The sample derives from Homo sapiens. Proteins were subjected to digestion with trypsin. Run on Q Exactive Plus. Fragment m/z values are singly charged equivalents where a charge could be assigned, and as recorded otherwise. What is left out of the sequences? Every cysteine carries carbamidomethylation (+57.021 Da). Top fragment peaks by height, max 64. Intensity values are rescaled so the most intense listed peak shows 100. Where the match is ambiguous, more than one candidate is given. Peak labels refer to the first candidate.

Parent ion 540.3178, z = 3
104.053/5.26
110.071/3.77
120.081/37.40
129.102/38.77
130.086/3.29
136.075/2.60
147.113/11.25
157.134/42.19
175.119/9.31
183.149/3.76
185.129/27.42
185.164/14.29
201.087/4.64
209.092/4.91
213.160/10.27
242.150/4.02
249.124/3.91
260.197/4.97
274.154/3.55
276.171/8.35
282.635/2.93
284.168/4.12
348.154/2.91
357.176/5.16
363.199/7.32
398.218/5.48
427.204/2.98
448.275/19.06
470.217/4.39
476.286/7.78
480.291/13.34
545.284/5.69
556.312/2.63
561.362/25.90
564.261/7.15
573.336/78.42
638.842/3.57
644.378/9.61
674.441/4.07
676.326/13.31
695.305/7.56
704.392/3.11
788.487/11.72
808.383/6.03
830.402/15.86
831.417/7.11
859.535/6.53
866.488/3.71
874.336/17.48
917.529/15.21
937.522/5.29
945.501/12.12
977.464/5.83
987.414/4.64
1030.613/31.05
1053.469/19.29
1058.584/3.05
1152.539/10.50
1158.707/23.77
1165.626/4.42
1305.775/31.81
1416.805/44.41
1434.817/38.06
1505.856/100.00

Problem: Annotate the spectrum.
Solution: 120.081 [imm F], 129.102 [y1-H2O], 130.086 [y1-NH3], 147.113 [y1], 157.134 [a2], 185.129 [b2], 201.087 [internal-AE], 260.197 [y2], 276.171 [internal-FK], 348.154 [internal-AEF], 357.176 [internal-LEN], 448.275 [y4], 561.362 [y5], 674.441 [y6], 788.487 [y7], 917.529 [y8], 945.501 [b8], 1030.613 [y9], 1058.584 [b9], 1158.707 [y10], 1305.775 [y11], 1416.805 [y12-H2O], 1434.817 [y12], 1505.856 [y13]

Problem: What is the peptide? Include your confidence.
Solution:
- LAEFKLENIISTLK, probability 99%

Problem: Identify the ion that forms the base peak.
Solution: m/z 1505.856 corresponds to y13, i.e. the last 13 residues (AEFKLENIISTLK), charge 1+.

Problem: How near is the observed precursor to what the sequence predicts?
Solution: We calculate m/z 540.3187, so the error is -1.6 ppm.

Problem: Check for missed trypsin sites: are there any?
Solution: 1, located after K5.

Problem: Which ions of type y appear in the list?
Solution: y1, y2, y4, y5, y6, y7, y8, y9, y10, y11, y12 and y13.